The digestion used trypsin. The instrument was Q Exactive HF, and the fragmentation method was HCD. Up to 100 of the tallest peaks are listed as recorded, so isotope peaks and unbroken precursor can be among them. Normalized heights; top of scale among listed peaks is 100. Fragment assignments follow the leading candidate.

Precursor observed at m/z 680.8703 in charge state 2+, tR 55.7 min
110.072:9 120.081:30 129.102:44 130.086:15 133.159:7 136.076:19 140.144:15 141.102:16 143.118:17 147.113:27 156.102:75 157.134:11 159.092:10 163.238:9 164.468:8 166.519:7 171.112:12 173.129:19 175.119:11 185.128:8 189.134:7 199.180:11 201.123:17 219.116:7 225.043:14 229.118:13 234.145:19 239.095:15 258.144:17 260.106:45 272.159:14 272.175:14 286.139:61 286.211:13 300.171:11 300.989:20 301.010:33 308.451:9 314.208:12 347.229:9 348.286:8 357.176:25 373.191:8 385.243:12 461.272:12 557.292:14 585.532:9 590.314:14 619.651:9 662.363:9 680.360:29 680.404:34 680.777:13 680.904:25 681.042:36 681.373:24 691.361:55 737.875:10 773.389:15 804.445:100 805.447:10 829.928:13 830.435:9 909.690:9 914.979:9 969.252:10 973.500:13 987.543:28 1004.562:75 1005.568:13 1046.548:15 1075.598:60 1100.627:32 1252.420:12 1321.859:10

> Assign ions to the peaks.
y1 147.113, y2 234.145, y3 347.229, y4 461.272, y5 590.314, y6 691.361, y7 804.445, y8 1004.562, y9 1075.598, b3 286.139, b4 357.176, b5 557.292, y1-H2O 129.102, y1-NH3 130.086, y8-NH3 987.543, a3 258.144, internal GL-CO 143.118, internal LA-CO 157.134, internal GL 171.112, internal LS-CO 173.129, internal LA 185.128, internal LS 201.123, internal AK[+72.0211] 272.159, internal K[+72.0211]L-CO 286.211, internal K[+72.0211]L 314.208, internal LAK[+72.0211] 385.243, y7 isotope 805.447, y8 isotope 1005.568

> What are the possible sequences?
#1 DGLAK[+72.0211]LTENLSK, high, 90%

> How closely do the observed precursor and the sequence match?
We calculate m/z 680.8696, so the error is +1.1 ppm.